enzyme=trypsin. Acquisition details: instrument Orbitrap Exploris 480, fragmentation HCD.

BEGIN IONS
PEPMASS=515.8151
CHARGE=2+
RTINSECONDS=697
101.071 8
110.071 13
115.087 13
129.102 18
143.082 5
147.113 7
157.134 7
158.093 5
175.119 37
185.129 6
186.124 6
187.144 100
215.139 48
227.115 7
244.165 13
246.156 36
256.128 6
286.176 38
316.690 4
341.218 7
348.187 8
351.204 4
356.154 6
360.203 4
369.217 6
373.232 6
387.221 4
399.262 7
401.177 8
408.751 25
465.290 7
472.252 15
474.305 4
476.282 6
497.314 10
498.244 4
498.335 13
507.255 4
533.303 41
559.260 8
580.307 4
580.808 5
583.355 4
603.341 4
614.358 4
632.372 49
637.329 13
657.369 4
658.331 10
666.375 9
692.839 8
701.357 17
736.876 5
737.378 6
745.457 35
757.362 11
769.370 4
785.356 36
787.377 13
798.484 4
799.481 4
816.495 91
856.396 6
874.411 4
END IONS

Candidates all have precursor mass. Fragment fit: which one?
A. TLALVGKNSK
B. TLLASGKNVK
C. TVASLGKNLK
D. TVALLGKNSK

A. Ion matches (b and y): 14 for A, 8 for B, 2 for C and 6 for D.

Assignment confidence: near certain, 99%
Peak annotations: a2 = 187.144, y8 = 816.495, y6 = 632.372, b2 = 215.139, y5 = 533.303, b3 = 286.176, y7 = 745.457, y8++ = 408.751, y1-H2O = 129.102, y3 = 348.187, y1 = 147.113, y9++ = 465.290, b4 = 399.262, int ALVG = 341.218, int LA-CO = 157.134, y4 = 476.282, int GK = 186.124, int LA = 185.129, y7++ = 373.232, y6++ = 316.690, y6-H2O = 614.358, y8-H2O = 798.484
Likely also present: SREWPEAR, charge 2, m/z 515.76; its peaks: y1 = 175.119, y2 = 246.156, y4 = 472.252, b4 = 559.260, y5 = 658.331, b6 = 785.356, y6 = 787.377, b7 = 856.396